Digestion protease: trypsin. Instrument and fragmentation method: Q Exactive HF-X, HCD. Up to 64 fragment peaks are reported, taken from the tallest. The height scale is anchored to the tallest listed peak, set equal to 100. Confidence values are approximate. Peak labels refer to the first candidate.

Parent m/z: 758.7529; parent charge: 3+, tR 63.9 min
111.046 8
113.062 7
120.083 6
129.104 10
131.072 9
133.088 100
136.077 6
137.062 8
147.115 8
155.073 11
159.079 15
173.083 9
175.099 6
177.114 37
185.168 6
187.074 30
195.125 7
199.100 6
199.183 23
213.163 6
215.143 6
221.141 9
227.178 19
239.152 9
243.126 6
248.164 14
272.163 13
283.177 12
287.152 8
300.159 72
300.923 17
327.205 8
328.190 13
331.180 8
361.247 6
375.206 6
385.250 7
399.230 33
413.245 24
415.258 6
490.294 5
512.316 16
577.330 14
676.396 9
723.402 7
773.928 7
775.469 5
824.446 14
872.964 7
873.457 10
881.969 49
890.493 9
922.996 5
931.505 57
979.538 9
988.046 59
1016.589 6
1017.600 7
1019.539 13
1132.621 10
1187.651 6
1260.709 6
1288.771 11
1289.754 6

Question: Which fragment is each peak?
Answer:
y1 +K	147.115
y2 +T	248.164
y3 +I	361.247
y4 +E	490.294
y5 +S	577.330
y6 +V	676.396
y7 +V	775.469
y8 +D	890.493
y9 +E	1019.539
y10 +I	1132.621
y13++ +GQK	723.402
y14++ +T	773.928
y15++ +T	824.446
y16++ +D	881.969
y17++ +V	931.505
y18++ +L	988.046
b2 +DA	187.074
b3 +I	300.159
b4 +L	413.245
b5 +V	512.316
y1-H2O	129.104
y16-H2O++	872.964
y17-NH3++	922.996
y18-NH3++	979.538
a2	159.079
a3	272.163
a4	385.250
int. LV-CO	185.168
int. IL-CO	199.183
int. LV	213.163
int. IT	215.143
int. IL	227.178
int. LVD	328.190

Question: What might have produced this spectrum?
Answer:
- DAILVDTTGQKIEDVVSEITK, 99%

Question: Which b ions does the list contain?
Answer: b2, b3, b4 and b5.